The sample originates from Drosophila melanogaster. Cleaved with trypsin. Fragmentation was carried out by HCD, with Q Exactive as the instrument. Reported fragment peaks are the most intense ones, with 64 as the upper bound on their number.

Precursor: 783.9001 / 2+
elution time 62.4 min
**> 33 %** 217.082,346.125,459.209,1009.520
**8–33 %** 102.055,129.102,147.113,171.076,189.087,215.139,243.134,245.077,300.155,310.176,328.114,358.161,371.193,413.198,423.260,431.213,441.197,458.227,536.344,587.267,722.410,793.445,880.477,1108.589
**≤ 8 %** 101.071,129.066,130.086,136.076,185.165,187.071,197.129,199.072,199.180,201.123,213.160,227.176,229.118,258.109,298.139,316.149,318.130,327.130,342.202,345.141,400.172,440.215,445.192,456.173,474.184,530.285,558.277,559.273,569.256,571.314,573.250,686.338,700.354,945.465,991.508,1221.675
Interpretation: TDELVESAGEIIYK [high]
Mass error: +2.0 ppm
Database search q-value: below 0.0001
Measured neutral mass: 1565.786 Da
Order not fixed by the main ion series: T1-D2, G9-E10
Ion assignments:
- int AG-CO, 101.071
- immonium E, 102.055
- int AG, 129.066
- y1-H2O, 129.102
- y1-NH3, 130.086
- immonium Y, 136.076
- y1, 147.113
- int LV-CO, 185.165
- int GE, 187.071
- a2, 189.087
- b2-H2O, 199.072
- int II-CO, 199.180
- int VE-CO, 201.123
- int LV, 213.160
- int EL-CO, 215.139
- b2, 217.082
- int II, 227.176
- int VE, 229.118
- int EL, 243.134
- int DE, 245.077
- int AGE, 258.109
- int VES-H2O, 298.139
- int GEI, 300.155
- y2, 310.176
- int VES, 316.149
- a3, 318.130
- b3-H2O, 328.114
- int ELV, 342.202
- int ESAG, 345.141
- b3, 346.125
- int DEL, 358.161
- int AGEI, 371.193
- y3, 423.260
- a4, 431.213
- b4-H2O, 441.197
- b4, 459.209
- a5, 530.285
- y4, 536.344
- b5, 558.277
- y6, 722.410
- y7, 793.445
- y8, 880.477
- y9-H2O, 991.508
- y9, 1009.520
- y10, 1108.589
- y11, 1221.675